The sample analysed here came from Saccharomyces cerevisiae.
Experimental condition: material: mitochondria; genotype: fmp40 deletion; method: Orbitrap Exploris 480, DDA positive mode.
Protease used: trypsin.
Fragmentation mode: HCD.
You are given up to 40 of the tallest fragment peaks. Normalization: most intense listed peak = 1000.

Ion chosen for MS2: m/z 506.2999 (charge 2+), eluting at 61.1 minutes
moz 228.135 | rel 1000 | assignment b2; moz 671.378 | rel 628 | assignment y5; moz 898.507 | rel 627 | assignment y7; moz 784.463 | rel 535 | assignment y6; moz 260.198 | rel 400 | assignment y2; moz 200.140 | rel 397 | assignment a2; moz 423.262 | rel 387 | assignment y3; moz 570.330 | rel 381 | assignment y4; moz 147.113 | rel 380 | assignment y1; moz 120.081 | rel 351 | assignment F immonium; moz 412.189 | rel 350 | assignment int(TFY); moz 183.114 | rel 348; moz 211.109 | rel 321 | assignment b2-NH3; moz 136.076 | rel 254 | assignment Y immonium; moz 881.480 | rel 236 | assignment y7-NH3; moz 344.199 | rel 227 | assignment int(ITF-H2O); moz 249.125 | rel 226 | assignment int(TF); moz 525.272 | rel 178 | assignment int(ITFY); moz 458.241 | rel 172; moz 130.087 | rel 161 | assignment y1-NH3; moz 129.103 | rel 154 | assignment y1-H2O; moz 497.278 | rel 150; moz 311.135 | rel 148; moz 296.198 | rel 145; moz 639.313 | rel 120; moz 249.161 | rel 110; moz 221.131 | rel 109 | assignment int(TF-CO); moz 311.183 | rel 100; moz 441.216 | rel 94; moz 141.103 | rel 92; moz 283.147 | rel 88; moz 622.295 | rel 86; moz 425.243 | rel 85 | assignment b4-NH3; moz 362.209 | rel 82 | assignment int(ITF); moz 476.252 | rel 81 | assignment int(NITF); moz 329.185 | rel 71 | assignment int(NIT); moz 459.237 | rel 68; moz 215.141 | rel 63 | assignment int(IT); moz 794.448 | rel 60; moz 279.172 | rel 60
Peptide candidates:
#1 INITFYIK (confident, 99%)
Modifications: none
Molecular formula: C50H78N10O12
Calculated mass: 1010.5801 Da
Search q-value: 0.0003
Measured neutral mass: 1010.585 Da
Residues whose order the peaks leave open: none